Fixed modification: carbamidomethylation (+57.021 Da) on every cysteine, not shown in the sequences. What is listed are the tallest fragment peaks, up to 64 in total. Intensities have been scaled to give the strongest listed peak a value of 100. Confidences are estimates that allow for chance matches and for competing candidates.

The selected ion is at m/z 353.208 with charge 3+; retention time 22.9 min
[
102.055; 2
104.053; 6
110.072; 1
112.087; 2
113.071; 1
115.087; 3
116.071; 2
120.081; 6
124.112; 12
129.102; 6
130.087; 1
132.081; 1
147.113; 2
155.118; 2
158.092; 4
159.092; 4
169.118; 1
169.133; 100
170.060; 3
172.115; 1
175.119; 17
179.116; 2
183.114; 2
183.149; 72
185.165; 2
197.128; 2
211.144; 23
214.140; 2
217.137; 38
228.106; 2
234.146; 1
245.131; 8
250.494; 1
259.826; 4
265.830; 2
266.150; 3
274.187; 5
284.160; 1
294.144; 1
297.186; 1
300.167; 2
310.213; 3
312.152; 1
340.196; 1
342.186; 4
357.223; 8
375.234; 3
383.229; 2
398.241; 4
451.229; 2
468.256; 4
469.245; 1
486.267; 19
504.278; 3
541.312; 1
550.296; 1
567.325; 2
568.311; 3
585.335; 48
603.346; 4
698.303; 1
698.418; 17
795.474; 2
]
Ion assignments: 175.119 y1 +R, 274.187 y2 +V, 375.234 y3 +T, 504.278 y4 +E, 603.346 y5 +V, 245.131 b2 +LM, 342.186 b3 +P, 158.092 y1-NH3, 357.223 y3-H2O, 179.116 y3-H2O²⁺, 486.267 y4-H2O, 585.335 y5-H2O, 698.418 y6-H2O, 795.474 y7-H2O, 398.241 y7-H2O²⁺, 217.137 a2, 310.213 int(PIV), 102.055 imm. E, 104.053 imm. M, 112.087 imm. R-NH3
Proposed peptide: LMPIVETVR [0.99]
Chemical formula: C47H84N12O13S
Monoisotopic mass: 1056.6002 Da
Explained intensity: 40%
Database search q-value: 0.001
Taxon: Salmo salar
Residues whose order the peaks leave open: L1-M2

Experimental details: The sample analysed here came from Salmo salar. The sample: material: blood serum. Digestion protease: trypsin. The peptide ions were fragmented by HCD; the mass spectrometer was Q Exactive.